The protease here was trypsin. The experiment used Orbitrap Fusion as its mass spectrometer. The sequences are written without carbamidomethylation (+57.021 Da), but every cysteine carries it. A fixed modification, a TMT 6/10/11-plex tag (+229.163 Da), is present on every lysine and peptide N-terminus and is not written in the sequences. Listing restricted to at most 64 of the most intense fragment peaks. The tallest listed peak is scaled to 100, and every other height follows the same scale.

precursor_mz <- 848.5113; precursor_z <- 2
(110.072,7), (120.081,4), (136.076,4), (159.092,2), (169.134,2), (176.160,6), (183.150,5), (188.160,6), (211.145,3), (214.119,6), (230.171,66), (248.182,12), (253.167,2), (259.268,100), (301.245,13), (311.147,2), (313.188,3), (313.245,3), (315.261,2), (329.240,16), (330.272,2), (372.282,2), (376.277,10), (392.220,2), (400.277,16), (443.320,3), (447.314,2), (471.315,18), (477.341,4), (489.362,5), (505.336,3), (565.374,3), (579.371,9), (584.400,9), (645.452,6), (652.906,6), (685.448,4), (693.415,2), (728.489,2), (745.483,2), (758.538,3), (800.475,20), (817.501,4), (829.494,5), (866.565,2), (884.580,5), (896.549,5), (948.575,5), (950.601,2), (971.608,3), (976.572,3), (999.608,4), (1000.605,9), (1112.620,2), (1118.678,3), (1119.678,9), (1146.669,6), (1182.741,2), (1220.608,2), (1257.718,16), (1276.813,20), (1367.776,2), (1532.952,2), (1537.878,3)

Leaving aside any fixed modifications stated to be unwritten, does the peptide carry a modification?
No, there is none to report.

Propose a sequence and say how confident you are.
VAALTDKFPLY
Conf.: 0.99

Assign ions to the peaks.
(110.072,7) ?, (120.081,4) imm(F), (136.076,4) imm(Y), (159.092,2) ?, (169.134,2) ?, (176.160,6) ?, (183.150,5) ?, (188.160,6) ?, (211.145,3) ?, (214.119,6) ?, (230.171,66) tag ion, (248.182,12) ?, (253.167,2) ?, (259.268,100) ?, (301.245,13) a1, (311.147,2) ?, (313.188,3) ?, (313.245,3) ?, (315.261,2) ?, (329.240,16) b1, (330.272,2) ?, (372.282,2) a2, (376.277,10) ?, (392.220,2) y3, (400.277,16) b2, (443.320,3) a3, (447.314,2) ?, (471.315,18) b3, (477.341,4) ?, (489.362,5) ?, (505.336,3) ?, (565.374,3) ?, (579.371,9) b7++, (584.400,9) b4, (645.452,6) ?, (652.906,6) b8++, (685.448,4) b5, (693.415,2) ?, (728.489,2) ?, (745.483,2) ?, (758.538,3) ?, (800.475,20) b6, (817.501,4) ?, (829.494,5) ?, (866.565,2) ?, (884.580,5) ?, (896.549,5) y5, (948.575,5) ?, (950.601,2) ?, (971.608,3) ?, (976.572,3) ?, (999.608,4) ?, (1000.605,9) ?, (1112.620,2) y7, (1118.678,3) ?, (1119.678,9) ?, (1146.669,6) ?, (1182.741,2) ?, (1220.608,2) ?, (1257.718,16) ?, (1276.813,20) ?, (1367.776,2) y10, (1532.952,2) ?, (1537.878,3) ?

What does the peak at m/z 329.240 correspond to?
m/z 329.240 is labelled b1, which refers to the first residue (V), charge 1+.

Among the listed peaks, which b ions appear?
b1, b2, b3, b4, b5, b6, b7 and b8.

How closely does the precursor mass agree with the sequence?
Calculated m/z: 848.5079; error: +4.0 ppm.